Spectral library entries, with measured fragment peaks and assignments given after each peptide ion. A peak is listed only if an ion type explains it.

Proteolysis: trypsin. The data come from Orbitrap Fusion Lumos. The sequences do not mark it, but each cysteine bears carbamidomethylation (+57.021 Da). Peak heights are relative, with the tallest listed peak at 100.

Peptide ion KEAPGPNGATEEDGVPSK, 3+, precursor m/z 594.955
129.065	4	int. GA
129.102	35	y1-H2O
130.086	4	y1-NH3
147.113	15	y1
185.092	5	int. PS
203.102	6	int. TE-CO
212.103	3	int. PN
216.134	7	y2-H2O
226.119	4	int. APG
231.097	6	int. TE
234.144	36	y2
240.133	6	b2-H2O
269.125	5	int. GPN
313.187	6	y3-H2O
329.182	9	b3
331.197	100	y3
366.178	4	y7^2
423.198	6	int. PGPNG
483.259	18	b5
487.293	7	y5
602.311	9	y6
694.349	7	b7
713.341	5	y7-H2O
731.354	28	y7
751.372	29	b8
822.399	6	b9
842.394	4	y8-H2O
860.395	13	y8
906.429	4	b10-NH3
961.443	18	y9
How sure: 0.99

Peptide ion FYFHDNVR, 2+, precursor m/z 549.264
110.071	12	imm(H)
120.081	35	imm(F)
136.075	36	imm(Y)
175.119	10	y1
253.093	3	int. HD
257.137	4	int. FH-CO
283.143	56	a2
285.134	7	int. FH
311.138	17	b2
388.229	16	y3
400.161	2	int. FHD
458.211	2	b3
503.256	33	y4
623.288	3	y5-NH3
640.315	100	y5
770.362	3	y6-NH3
787.382	99	y6
950.446	31	y7
How sure: 0.99